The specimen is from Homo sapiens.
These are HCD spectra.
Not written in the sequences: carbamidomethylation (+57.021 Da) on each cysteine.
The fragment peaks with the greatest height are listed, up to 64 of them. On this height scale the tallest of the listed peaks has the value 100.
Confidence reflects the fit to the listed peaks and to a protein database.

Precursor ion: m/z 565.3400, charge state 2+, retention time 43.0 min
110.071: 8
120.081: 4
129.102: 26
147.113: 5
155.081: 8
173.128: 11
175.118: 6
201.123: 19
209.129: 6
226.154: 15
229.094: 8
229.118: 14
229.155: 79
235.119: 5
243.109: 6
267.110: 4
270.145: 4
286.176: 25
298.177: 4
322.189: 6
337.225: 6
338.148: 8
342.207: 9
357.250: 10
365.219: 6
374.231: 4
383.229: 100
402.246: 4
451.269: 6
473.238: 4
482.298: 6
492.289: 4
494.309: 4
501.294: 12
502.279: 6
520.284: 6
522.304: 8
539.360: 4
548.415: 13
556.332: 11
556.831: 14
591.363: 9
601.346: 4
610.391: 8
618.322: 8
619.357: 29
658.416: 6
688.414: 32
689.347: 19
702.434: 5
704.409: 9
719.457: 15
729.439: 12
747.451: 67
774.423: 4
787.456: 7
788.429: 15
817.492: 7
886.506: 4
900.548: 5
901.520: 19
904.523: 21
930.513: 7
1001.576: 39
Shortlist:
#1 KPSLLAHPGPL (very strong)
Modifications: none; Chemical formula: C53H88N14O13; Monoisotopic mass: 1128.6655 Da; Share of listed intensity explained: 69%; Precursor neutral mass: 1128.665 Da
Fragment assignments: 110.071: imm. H, 155.081: PG internal, 173.128: SL-CO internal, 201.123: SL internal, 209.129: b2-NH3, 226.154: b2, 229.155: y2, 235.119: HP internal, 286.176: y3, 298.177: PSL internal, 322.189: LAH internal, 365.219: y4-H2O, 374.231: b7++, 383.229: y4, 451.269: b9++, 482.298: PSLLA internal, 492.289: y10-H2O++, 501.294: y10++, 520.284: y5, 539.360: b5, 556.332: parent-H2O++, 556.831: parent-NH3++, 610.391: b6, 619.357: PSLLAH internal, 704.409: y7, 719.457: a7, 729.439: b7-H2O, 747.451: b7, 817.492: y8, 886.506: y9-H2O, 901.520: b9, 904.523: y9, 1001.576: y10